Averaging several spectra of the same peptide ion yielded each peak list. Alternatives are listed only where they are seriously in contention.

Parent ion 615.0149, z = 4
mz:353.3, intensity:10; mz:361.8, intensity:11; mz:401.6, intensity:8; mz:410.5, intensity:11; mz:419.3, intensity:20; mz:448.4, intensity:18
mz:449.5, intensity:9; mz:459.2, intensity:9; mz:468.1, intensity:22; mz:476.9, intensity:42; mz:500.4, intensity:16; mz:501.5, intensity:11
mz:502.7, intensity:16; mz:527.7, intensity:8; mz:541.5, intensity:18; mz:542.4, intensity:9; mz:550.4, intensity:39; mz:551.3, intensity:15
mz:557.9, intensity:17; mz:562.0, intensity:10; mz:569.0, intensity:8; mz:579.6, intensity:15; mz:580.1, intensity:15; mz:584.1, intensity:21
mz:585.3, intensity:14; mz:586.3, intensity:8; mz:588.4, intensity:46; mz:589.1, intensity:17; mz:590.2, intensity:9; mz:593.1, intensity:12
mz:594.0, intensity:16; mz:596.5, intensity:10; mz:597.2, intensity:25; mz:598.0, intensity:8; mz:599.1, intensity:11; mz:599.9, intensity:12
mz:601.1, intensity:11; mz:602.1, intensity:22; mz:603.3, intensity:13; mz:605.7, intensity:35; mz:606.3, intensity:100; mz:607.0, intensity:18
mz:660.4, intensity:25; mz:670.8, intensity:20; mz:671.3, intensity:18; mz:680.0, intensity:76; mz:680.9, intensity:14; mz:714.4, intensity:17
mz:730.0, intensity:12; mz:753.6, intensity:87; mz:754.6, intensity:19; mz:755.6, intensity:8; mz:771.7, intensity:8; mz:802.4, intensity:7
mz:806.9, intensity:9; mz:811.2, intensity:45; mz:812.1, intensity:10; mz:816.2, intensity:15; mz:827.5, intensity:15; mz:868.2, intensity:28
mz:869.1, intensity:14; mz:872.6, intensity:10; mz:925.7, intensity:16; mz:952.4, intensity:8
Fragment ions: {"361.8": "b6 2+", "419.3": "b7 2+", "448.4": "y4", "476.9": "b8 2+", "550.4": "b9 2+", "557.9": "y10 2+", "605.7": "b10-H2O 2+", "680.0": "y12 2+", "714.4": "y6", "730.0": "b12 2+", "753.6": "y13 2+", "811.2": "y14 2+", "827.5": "y7", "872.6": "b15 2+", "925.7": "y16 2+", "952.4": "b8"}
Best candidate: GHHEFNDDFEDDTALEHPGFK
Match confidence: 0.99
Modified residues: none
Molecular formula: C108H145N29O38
Theoretical neutral mass: 2456.0305 Da
Share of listed intensity explained: 38%
Backbone bonds with an ion: 10 of 20
Organism: Schizosaccharomyces pombe

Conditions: The sample under study is from Schizosaccharomyces pombe. Which fragmentation method? CID. The fragment scans are low resolution (about ±0.5 m/z).